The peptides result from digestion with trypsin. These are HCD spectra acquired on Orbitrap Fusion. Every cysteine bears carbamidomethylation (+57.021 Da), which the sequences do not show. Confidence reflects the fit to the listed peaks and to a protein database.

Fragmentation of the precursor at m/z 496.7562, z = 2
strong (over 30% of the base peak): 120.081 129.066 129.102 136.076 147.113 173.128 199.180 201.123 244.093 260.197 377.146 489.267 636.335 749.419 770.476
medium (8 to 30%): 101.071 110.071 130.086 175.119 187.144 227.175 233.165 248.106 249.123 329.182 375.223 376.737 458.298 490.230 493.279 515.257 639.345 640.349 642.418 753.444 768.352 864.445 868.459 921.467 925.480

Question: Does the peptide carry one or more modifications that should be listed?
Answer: No modifications to list.

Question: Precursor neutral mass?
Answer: From (m/z − 1.00728) × 2 we get 991.498 Da.

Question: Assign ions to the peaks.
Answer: 147.113 -> y1 +K, 260.197 -> y2 +I, 375.223 -> y3 +D, 489.267 -> y4 +N, 636.335 -> y5 +F, 749.419 -> y6 +L, 864.445 -> y7 +D, 921.467 -> y8 +G, 129.066 -> b2 +AG, 244.093 -> b3 +D, 129.102 -> y1-H2O, 130.086 -> y1-NH3, 101.071 -> a2, 377.146 -> int(FND), 490.230 -> int(DLFN), 120.081 -> imm(F)

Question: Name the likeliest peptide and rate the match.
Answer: {"AGDLFNDIK": 0.99}

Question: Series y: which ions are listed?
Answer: y1, y2, y3, y4, y5, y6, y7 and y8.

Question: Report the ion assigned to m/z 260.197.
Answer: m/z: 260.197 | Ion: y2 | Description: the last 2 residues (IK), charge 1+